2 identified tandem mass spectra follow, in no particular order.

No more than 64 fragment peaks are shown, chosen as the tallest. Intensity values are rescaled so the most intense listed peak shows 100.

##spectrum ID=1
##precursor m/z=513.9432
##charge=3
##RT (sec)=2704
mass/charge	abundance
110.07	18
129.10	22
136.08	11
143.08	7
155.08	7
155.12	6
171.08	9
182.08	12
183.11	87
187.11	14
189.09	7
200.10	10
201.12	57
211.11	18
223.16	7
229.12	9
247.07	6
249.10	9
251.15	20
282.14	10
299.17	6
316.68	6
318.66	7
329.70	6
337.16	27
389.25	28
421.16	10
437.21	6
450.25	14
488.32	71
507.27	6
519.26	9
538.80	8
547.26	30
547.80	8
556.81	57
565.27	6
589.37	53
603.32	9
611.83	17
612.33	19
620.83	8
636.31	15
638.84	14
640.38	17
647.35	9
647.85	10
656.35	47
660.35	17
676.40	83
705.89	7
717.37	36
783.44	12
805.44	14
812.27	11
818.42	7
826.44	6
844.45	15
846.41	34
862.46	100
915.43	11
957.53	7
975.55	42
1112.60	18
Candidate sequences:
* EVAQHLGESTVRTI | 99%
Protein match: ATP synthase F(1) complex subunit beta, mitochondrial (ATP5F1B, P06576)
Protein positions: 98-111
Protein's organism: Homo sapiens
Order taken from the database: R12-I14
Peak assignments: 389.25 is y3; 488.32 is y4; 589.37 is y5; 676.40 is y6; 805.44 is y7; 862.46 is y8; 975.55 is y9; 1112.60 is y10; 556.81 is y10++; 620.83 is y11++; 656.35 is y12++; 705.89 is y13++; 229.12 is b2; 565.27 is b5; 329.70 is y6-H2O++; 844.45 is y8-H2O; 957.53 is y9-H2O; 547.80 is y10-H2O++; 611.83 is y11-H2O++; 612.33 is y11-NH3++; 647.35 is y12-H2O++; 211.11 is b2-H2O; 282.14 is b3-H2O; 547.26 is b5-H2O; 660.35 is b6-H2O; 717.37 is b7-H2O; 846.41 is b8-H2O; 201.12 is a2; 171.08 is internal-ST-H2O; 189.09 is internal-ST; 200.10 is internal-AQ; 223.16 is internal-HL-CO; 251.15 is internal-HL; 299.17 is internal-VAQ; 337.16 is internal-AQH; 437.21 is internal-HLGE; 450.25 is internal-AQHL; 110.07 is Imm-H; 647.85 is y12-H2O++ M+1

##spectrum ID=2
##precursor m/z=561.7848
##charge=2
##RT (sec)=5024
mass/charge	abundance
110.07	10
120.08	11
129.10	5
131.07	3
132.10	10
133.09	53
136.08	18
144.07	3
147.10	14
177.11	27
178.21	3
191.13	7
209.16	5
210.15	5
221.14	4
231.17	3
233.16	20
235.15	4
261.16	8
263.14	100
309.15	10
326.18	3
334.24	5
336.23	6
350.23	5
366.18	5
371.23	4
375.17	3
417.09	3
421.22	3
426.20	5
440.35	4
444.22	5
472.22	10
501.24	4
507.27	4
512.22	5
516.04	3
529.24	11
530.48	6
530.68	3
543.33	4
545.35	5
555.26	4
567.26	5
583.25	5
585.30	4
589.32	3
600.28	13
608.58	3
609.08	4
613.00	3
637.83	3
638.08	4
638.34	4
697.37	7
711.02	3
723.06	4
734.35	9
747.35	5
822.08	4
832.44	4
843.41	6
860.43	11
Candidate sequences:
* IFAGPPNYPF | 90%
Order taken from the database: I1-F2, A3-G4, P5-N7, P9-F10
Peak assignments: 263.14 is y2; 426.20 is y3; 734.35 is y6; 261.16 is b2; 697.37 is b7; 860.43 is b8; 843.41 is b8-NH3; 233.16 is a2; 832.44 is a8; 309.15 is internal-PPN; 366.18 is internal-GPPN; 375.17 is internal-PNY; 472.22 is internal-PPNY; 120.08 is Imm-F; 136.08 is Imm-Y

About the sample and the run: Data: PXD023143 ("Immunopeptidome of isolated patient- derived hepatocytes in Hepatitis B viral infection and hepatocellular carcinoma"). The sample was obtained from Homo sapiens. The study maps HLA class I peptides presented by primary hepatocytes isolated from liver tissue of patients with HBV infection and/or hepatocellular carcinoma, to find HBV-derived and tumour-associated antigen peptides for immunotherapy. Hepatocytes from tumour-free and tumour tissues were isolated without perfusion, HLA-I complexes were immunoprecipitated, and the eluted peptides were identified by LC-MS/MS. Digestion enzyme: none used. For these measurements the instrument was Orbitrap Fusion Lumos and fragmentation was done by HCD.